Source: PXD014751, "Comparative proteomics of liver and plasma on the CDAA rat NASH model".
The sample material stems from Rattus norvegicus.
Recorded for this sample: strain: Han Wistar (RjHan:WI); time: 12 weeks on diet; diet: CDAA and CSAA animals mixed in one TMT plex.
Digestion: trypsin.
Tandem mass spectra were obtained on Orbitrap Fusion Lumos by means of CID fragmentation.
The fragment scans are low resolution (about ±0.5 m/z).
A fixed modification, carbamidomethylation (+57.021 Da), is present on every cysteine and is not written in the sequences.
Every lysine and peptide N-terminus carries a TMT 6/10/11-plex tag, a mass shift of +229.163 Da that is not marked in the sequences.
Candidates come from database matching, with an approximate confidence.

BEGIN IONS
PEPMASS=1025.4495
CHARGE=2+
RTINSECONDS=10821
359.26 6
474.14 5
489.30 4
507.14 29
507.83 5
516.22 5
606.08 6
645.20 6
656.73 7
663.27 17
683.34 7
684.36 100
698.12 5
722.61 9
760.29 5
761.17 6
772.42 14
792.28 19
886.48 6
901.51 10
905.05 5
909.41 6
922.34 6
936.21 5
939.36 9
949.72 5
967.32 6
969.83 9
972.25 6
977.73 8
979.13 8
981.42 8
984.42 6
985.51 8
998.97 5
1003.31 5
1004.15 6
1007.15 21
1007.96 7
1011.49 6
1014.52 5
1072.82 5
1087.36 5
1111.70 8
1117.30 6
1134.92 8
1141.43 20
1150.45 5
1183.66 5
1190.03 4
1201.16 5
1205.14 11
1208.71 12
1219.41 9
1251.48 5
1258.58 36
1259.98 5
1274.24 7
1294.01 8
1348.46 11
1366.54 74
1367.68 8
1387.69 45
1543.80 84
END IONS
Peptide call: EDPLPQDSFEGVDEDE (99%)
Mods: only the fixed ones
Precursor mass error: -2.8 ppm
Backbone bonds with an ion: 8 of 15
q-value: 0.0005
Protein: Coronin-7 (Coro7, O35828)
Cleavage: one end was not made by the enzyme
Order not fixed by the main ion series: P3-L4, P5-Q6, D7-S8, G11-V12, D13-E16
Identified fragments: y4+ (507.14) | y6+ (663.27) | y7+ (792.28) | y8+ (939.36) | y10+ (1141.43) | y12+ (1366.54) | b1+ (359.26) | b2+ (474.14) | b4+ (684.36) | b6+ (909.41) | b8+ (1111.70) | b9+ (1258.58) | b10+ (1387.69) | b12+ (1543.80) | y6-H2O+ (645.20) | y11-H2O+ (1251.48) | y12-H2O+ (1348.46) | y12+ isotope (1367.68)